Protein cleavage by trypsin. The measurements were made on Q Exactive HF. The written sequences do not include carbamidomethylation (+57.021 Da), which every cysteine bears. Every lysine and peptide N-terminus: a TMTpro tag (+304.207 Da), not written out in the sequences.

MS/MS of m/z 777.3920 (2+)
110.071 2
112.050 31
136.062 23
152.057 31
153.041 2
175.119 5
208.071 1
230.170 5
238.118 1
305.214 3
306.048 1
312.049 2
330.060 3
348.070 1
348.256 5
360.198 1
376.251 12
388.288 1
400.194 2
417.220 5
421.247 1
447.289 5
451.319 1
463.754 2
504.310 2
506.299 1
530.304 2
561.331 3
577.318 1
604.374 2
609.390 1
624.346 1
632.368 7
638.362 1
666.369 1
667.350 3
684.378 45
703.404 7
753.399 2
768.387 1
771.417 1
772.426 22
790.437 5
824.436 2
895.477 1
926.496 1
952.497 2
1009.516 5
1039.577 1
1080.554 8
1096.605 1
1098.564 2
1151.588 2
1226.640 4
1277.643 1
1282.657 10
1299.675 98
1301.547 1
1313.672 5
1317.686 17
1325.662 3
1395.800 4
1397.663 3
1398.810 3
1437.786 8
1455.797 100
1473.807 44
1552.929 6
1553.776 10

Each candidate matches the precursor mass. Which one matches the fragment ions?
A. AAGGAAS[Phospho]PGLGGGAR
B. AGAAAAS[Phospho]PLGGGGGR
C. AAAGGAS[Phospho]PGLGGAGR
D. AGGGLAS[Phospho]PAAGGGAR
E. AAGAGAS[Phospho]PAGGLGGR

Candidate A: AAGGAAS[Phospho]PGLGGGAR.

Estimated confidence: 99%
Fragment matches:
ion	m/z
y8	684.38
b7-H3PO4	772.43
b1	376.25
parent	1553.78
y14-H3PO4	1080.55
b5	632.37
b6	703.40
y13-H3PO4	1009.52
a1	348.26
y1	175.12
y5	417.22
b2	447.29
intact tag	305.21
b4	561.33
y8-NH3	667.35
y10-H3PO4	824.44
y9-H3PO4	753.40
a5	604.37
b3	504.31
y12-H3PO4	952.50
y6	530.30
y5-NH3	400.19
y4	360.20
b9-H3PO4	926.50
b10-H3PO4	1039.58
parent-H2O++	768.39
b11-H3PO4	1096.61
y11-H3PO4	895.48